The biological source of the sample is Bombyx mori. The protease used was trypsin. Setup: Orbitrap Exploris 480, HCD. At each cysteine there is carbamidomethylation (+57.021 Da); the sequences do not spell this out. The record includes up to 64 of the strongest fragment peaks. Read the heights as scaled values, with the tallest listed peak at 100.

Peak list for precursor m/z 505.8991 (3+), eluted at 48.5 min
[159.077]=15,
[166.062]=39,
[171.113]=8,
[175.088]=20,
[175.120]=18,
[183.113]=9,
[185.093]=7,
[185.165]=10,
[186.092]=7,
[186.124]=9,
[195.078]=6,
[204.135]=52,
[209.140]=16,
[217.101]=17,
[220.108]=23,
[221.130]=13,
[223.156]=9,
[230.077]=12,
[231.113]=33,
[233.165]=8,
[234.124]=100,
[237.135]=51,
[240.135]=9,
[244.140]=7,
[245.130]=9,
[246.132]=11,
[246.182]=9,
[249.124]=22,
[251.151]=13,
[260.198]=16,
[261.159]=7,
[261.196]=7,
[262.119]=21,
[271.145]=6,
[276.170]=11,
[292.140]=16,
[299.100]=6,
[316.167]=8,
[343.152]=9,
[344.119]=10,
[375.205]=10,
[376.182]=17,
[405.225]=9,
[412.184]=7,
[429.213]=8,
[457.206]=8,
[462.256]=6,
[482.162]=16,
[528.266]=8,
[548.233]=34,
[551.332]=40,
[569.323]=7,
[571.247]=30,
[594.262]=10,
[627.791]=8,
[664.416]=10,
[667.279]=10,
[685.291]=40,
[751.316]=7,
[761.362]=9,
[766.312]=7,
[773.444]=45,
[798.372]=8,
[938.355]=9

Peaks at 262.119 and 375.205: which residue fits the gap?
Gap of 113.086 observed, consistent with residue mass 113.084 for leucine or isoleucine (L/I).

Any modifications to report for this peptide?
Yes, deamidation on N13.

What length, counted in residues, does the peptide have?
Residue count: 15.

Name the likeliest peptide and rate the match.
#1 NFLGGDNIHGDGN(deam)GK | confident

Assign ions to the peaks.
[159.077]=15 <none>,
[166.062]=39 <none>,
[171.113]=8 <none>,
[175.088]=20 <none>,
[175.120]=18 <none>,
[183.113]=9 <none>,
[185.093]=7 <none>,
[185.165]=10 <none>,
[186.092]=7 <none>,
[186.124]=9 <y2-H2O>,
[195.078]=6 <none>,
[204.135]=52 <y2>,
[209.140]=16 <none>,
[217.101]=17 <none>,
[220.108]=23 <none>,
[221.130]=13 <none>,
[223.156]=9 <none>,
[230.077]=12 <internal GGD>,
[231.113]=33 <none>,
[233.165]=8 <none>,
[234.124]=100 <a2>,
[237.135]=51 <none>,
[240.135]=9 <none>,
[244.140]=7 <none>,
[245.130]=9 <none>,
[246.132]=11 <none>,
[246.182]=9 <none>,
[249.124]=22 <none>,
[251.151]=13 <none>,
[260.198]=16 <none>,
[261.159]=7 <none>,
[261.196]=7 <none>,
[262.119]=21 <b2>,
[271.145]=6 <none>,
[276.170]=11 <none>,
[292.140]=16 <none>,
[299.100]=6 <none>,
[316.167]=8 <none>,
[343.152]=9 <y7²⁺>,
[344.119]=10 <internal GGDN>,
[375.205]=10 <b3>,
[376.182]=17 <y4>,
[405.225]=9 <none>,
[412.184]=7 <none>,
[429.213]=8 <none>,
[457.206]=8 <none>,
[462.256]=6 <none>,
[482.162]=16 <none>,
[528.266]=8 <none>,
[548.233]=34 <y6>,
[551.332]=40 <none>,
[569.323]=7 <none>,
[571.247]=30 <y12²⁺>,
[594.262]=10 <none>,
[627.791]=8 <y13²⁺>,
[664.416]=10 <none>,
[667.279]=10 <y7-H2O>,
[685.291]=40 <y7>,
[751.316]=7 <none>,
[761.362]=9 <none>,
[766.312]=7 <none>,
[773.444]=45 <none>,
[798.372]=8 <y8>,
[938.355]=9 <none>

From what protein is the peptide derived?
Odorant binding protein (fmxg11J9, C0SQ82), residues 131 to 145.

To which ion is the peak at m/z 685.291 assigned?
For m/z 685.291, the assignment is y7: the last 7 residues (HGDGNGK), charge 1+.

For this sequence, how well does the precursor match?
The m/z should be 505.8989 in theory, so the error is +0.3 ppm.

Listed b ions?
b2 and b3.